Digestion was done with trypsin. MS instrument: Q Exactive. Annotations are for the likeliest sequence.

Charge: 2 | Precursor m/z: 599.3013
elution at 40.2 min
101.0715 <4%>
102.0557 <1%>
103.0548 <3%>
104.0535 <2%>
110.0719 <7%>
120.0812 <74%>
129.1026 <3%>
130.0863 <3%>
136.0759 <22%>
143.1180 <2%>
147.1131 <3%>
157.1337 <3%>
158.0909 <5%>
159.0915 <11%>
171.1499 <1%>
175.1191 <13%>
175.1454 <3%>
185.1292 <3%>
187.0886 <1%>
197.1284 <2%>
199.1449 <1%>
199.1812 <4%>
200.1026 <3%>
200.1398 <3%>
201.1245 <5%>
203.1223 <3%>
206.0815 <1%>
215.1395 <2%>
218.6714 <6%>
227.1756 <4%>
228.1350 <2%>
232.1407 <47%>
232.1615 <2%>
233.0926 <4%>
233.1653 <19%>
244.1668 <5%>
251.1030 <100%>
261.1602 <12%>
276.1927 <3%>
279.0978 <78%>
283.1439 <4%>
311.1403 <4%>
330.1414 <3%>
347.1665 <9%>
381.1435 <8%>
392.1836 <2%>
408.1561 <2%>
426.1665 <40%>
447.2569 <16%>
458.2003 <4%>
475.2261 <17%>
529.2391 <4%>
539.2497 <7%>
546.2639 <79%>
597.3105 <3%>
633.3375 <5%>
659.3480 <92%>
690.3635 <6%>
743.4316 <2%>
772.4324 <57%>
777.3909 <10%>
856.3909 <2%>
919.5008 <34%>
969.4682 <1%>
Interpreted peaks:
  175.1191 y1
  232.1407 y2
  347.1665 y3
  475.2261 y4
  546.2639 y5
  659.3480 y6
  772.4324 y7
  919.5008 y8
  279.0978 b2
  426.1665 b3
  539.2497 b4
  158.0909 y1-NH3
  330.1414 y3-NH3
  458.2003 y4-NH3
  529.2391 y5-NH3
  408.1561 b3-H2O
  251.1030 a2
  157.1337 internal LA-CO
  185.1292 internal LA
  199.1812 internal LL-CO
  200.1026 internal AQ
  227.1756 internal LL
  233.1653 internal FL-CO
  261.1602 internal FL
  283.1439 internal YF-CO
  311.1403 internal YF
  101.0715 immonium Q
  120.0812 immonium F
  136.0759 immonium Y
Best match: DYFLLAQDGR [almost certain, 99%]
Modifications: none
Calculated monoisotopic mass: 1196.5826 Da
Precursor mass error: +4.6 ppm
Matched intensity: 85%
Bonds covered: 8 of 9
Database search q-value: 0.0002
Neutral mass: 1196.588 Da
Residues the ladder does not order: D1-Y2